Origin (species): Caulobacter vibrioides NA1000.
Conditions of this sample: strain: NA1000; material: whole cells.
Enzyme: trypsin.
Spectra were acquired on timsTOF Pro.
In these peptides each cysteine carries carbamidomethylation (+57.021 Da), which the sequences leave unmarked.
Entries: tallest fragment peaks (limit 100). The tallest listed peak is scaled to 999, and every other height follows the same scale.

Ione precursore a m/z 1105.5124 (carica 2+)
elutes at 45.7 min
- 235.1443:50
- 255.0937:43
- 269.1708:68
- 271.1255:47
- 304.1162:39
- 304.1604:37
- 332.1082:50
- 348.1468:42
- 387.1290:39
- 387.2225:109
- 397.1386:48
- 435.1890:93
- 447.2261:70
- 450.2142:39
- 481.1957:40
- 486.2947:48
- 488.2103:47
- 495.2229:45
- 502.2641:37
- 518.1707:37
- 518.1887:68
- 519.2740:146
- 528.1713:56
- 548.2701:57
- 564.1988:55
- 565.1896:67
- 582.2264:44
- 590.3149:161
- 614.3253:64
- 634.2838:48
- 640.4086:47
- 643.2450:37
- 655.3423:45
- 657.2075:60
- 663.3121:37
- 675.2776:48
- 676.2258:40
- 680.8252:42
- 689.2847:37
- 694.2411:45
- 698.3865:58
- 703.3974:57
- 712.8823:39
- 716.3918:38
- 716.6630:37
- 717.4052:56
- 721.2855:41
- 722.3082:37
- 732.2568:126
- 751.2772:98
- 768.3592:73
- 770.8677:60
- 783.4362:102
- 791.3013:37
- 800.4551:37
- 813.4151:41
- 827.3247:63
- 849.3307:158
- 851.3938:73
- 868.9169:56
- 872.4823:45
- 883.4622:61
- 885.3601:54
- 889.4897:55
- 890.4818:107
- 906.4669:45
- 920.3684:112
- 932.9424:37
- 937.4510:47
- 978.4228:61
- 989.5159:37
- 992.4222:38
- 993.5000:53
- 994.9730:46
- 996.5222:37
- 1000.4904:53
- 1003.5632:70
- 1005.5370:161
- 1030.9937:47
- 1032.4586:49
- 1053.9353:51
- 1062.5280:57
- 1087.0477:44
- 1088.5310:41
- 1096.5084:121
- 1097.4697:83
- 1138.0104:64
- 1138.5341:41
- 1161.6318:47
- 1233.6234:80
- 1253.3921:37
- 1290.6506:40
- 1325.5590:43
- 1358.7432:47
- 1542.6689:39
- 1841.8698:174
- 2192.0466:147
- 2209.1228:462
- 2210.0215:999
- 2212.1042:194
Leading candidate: EDTSMEGVAGCALWLASDLGK - high
Mods: only the fixed ones; Elemental formula: C93H148N24O34S2; Calculated mass: 2209.0031 Da; Precursor mass error: +3.2 ppm; Intensity explained: 29%; Cleavages seen: 9 of 20; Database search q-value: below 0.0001; Source protein: Enoyl-[acyl-carrier-protein] reductase [NADH] (fabI, A0A0H3CEH0); Species: Caulobacter vibrioides; Observed mass: 2209.010 Da; Residues whose order the peaks leave open: E1-T3, S4-M5, E6-V8, C11-L13, S17-K21
Peak annotations: 519.2740 y5, 590.3149 y6, 703.3974 y7, 889.4897 y8, 1233.6234 y11, 1290.6506 y12, 932.9424 y18^2+, 564.1988 b5, 849.3307 b8, 920.3684 b9, 1032.4586 y20-NH3^2+, 732.2568 b7-H2O, 1096.5084 p-H2O^2+, 2210.0215 p